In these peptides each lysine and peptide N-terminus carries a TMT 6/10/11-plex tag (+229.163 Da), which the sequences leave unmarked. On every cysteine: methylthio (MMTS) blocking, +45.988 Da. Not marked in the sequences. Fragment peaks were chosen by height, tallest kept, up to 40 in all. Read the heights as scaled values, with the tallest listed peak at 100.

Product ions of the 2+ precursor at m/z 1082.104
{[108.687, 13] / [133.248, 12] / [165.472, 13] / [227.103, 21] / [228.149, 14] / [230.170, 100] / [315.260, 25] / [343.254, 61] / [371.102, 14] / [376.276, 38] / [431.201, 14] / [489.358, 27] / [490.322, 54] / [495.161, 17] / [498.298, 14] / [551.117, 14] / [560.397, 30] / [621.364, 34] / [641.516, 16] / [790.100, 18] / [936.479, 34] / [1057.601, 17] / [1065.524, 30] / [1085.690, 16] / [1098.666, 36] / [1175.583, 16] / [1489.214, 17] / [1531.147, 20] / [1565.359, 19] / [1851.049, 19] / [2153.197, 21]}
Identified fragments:
- y(1), 376.276
- y(2), 489.358
- y(3), 560.397
- y(8), 1098.666
- b(1), 343.254
- b(2), 490.322
- b(3), 621.364
- b(5), 936.479
- b(6), 1065.524
- a(1), 315.260
- internal-EP, 227.103
- cleaved tag, 230.170
ID: LFMWEEPEIQAALK
P(correct): 99%
Mods: only the fixed ones; Calculated mass: 2162.1851 Da; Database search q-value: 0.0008; Measured neutral mass: 2162.193 Da; Order not fixed by the main ion series: W4-E5, P7-A11

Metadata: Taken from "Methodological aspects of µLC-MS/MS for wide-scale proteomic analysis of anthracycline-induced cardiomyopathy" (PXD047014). Taxonomy: Oryctolagus cuniculus. Digestion enzyme: trypsin. For these measurements the instrument was Q Exactive and fragmentation was done by HCD.